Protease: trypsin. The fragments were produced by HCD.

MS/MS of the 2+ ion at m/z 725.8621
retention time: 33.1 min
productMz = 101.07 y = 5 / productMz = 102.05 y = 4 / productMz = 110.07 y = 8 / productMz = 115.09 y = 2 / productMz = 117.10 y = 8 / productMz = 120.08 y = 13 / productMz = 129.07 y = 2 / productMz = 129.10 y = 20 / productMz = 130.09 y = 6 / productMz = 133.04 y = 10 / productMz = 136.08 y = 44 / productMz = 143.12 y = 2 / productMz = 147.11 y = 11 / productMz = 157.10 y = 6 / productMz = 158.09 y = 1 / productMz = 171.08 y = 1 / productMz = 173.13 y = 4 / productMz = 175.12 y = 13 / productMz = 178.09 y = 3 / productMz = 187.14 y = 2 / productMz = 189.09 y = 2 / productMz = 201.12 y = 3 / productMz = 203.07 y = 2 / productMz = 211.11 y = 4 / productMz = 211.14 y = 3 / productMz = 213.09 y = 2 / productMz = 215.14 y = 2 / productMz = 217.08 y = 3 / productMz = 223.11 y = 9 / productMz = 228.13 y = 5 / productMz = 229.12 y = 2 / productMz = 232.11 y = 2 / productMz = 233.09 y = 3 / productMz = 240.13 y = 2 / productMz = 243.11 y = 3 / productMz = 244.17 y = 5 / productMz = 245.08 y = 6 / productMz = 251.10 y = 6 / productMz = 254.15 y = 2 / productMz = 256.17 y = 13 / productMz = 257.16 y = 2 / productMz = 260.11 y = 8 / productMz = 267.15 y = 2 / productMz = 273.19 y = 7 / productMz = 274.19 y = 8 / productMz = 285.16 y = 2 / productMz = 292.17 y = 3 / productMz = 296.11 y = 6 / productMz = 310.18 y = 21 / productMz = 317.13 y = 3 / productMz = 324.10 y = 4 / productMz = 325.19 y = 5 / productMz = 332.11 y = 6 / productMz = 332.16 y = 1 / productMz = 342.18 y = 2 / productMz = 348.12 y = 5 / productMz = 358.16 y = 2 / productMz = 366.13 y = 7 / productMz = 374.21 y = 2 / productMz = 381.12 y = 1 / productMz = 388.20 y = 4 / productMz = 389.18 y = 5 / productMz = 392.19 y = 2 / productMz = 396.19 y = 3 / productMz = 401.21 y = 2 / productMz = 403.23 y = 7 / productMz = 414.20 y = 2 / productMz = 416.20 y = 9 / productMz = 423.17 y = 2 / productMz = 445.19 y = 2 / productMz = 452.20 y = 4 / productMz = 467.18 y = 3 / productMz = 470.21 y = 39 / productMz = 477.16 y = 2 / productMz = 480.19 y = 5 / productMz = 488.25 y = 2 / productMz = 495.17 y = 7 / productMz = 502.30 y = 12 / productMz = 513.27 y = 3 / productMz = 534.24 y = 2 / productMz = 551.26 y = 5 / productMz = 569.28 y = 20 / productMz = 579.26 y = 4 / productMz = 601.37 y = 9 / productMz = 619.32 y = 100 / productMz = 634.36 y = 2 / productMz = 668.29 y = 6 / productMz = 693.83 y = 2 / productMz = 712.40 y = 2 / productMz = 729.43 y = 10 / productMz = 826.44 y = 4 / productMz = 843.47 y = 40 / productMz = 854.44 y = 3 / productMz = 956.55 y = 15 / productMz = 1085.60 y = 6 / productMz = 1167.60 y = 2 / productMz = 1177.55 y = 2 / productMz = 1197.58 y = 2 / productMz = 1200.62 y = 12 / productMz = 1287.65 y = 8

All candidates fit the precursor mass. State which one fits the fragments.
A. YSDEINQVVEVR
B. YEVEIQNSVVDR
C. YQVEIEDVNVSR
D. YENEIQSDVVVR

The peptide is YSDEINQVVEVR (A). Matched b and y ion counts: 14 for A, 2 for B, 2 for C and 4 for D.

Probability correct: 0.99
Peak labels:
101.07 imm. Q
102.05 imm. E
136.08 imm. Y
158.09 y1-NH3
175.12 y1
223.11 a2
233.09 b2-H2O
251.10 b2
257.16 y2-NH3
274.19 y2
332.11 int. SDE
342.18 int. NQV
348.12 b3-H2O
358.16 int. DEI
366.13 b3
403.23 y3
445.19 int. SDEI
467.18 a4
477.16 b4-H2O
495.17 b4
502.30 y4
601.37 y5
712.40 y6-NH3
729.43 y6
826.44 y7-NH3
843.47 y7
956.55 y8
1085.60 y9
1200.62 y10
1287.65 y11